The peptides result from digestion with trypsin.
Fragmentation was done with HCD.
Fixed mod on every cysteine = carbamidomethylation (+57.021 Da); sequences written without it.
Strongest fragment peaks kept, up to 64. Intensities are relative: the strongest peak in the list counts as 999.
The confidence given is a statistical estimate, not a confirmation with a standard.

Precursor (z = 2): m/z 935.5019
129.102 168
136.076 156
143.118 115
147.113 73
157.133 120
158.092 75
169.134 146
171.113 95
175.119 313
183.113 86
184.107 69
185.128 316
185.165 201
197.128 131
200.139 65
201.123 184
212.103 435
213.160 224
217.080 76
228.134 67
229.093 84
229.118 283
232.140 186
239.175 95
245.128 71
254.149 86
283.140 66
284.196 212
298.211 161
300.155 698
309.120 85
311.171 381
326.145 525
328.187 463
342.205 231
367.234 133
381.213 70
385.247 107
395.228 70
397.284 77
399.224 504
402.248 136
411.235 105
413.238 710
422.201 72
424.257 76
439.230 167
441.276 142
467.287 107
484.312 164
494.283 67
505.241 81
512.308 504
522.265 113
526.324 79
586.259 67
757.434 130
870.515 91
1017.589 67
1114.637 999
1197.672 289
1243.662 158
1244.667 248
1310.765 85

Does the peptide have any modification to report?
Yes. On the peptide: oxidation on M7.

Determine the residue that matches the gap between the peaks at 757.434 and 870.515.
The observed gap, 113.081, agrees with the residue mass of leucine or isoleucine (L/I), 113.084.

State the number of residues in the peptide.
17 residues.

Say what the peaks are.
143.118 = a(2); 158.092 = y(1)-17; 171.113 = b(2); 175.119 = y(1); 232.140 = y(2); 402.248 = y(4); 757.434 = y(7); 870.515 = y(8); 1017.589 = y(9); 1114.637 = y(10); 1197.672 = y(11)-64; 1310.765 = y(12)-64

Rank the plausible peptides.
GIPNNLM[+15.9949]PFIQQVAVGR
How sure: very strong, 99%

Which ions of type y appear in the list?
y1, y2, y4, y7, y8, y9 and y10.

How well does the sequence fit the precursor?
Theoretical m/z 935.5038; mass error -2.1 ppm.